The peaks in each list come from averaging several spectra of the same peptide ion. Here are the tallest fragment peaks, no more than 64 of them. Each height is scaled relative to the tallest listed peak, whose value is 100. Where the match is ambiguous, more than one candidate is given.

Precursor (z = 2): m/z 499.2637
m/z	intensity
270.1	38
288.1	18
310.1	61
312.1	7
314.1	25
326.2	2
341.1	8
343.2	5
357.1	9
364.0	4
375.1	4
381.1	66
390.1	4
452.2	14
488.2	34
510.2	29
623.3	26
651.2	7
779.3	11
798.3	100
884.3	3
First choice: TVSSLEAYK - high
Mods: none
Calculated monoisotopic mass: 996.5128 Da
Explained intensity: 65%
Cleavages seen: 5 of 8
Residues the ladder does not order: T1-S3, Y8-K9
What each peak is: 381.1 y3 | 310.1 y2 | 270.1 b3-H2O | 488.2 b5 | 510.2 y4 | 623.3 y5 | 288.1 b3 | 779.3 y7-H2O | 357.1 b4-H2O | 312.1 y5++ | 364.0 y3-NH3 | 390.1 y7-H2O++ | 375.1 b4

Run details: The analysed material came from Zea mays. Peptides were fragmented with HCD. Fragment tolerance: 0.5 m/z.